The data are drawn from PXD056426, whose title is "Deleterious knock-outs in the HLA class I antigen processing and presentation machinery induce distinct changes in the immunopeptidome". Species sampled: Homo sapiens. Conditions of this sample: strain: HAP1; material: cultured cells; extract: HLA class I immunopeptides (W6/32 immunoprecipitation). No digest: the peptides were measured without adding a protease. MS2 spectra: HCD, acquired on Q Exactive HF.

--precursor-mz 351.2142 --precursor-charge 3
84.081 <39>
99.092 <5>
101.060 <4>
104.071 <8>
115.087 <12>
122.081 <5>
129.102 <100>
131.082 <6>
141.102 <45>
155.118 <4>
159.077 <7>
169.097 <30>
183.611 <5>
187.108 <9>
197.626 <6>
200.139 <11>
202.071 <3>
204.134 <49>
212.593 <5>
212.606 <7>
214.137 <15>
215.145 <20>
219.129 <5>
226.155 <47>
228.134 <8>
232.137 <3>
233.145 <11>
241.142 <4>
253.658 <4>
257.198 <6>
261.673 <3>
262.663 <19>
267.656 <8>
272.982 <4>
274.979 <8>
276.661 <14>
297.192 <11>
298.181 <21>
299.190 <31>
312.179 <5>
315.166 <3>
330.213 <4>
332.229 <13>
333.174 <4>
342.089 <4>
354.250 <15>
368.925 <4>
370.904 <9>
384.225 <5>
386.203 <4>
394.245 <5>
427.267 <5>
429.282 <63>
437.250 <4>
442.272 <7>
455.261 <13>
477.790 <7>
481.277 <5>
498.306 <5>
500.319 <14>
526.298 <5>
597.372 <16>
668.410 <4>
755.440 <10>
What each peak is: {"y(2) +KG": 204.134, "y(3) +K": 332.229, "y(4) +P": 429.282, "y(4)²⁺": 215.145, "y(5) +A": 500.319, "y(6) +P": 597.372, "y(6)²⁺": 299.190, "y(7) +A": 668.410, "y(8) +S": 755.440, "y(9)²⁺ +K": 442.272, "y(10)²⁺ +A": 477.790, "b(2) +PA": 169.097, "b(3) +K": 297.192, "b(4) +S": 384.225, "b(5) +A": 455.261, "b(5)²⁺": 228.134, "b(6)²⁺ +P": 276.661, "b(7)²⁺ +A": 312.179, "y(2)-NH3": 187.108, "b(4)-H2O²⁺": 183.611, "b(5)-H2O": 437.250, "b(5)-H2O²⁺": 219.129, "b(6)-H2O²⁺": 267.656, "a(2)": 141.102, "a(5)": 427.267, "int. SA-CO": 131.082, "int. SA": 159.077, "int. AK": 200.139, "int. PK": 226.155, "int. KK": 257.198, "int. PKK": 354.250, "int. PAPK": 394.245, "immonium K-NH3": 84.081}
Proposed sequence: PAKSAPAPKKG
Assignment confidence: near certain
Modifications: none; Elemental formula: C47H82N14O13; Monoisotopic mass: 1050.6186 Da; Error: +2.1 ppm; Share of listed intensity explained: 64%; Cleavages seen: 9 of 10; Order taken from the database: K10-G11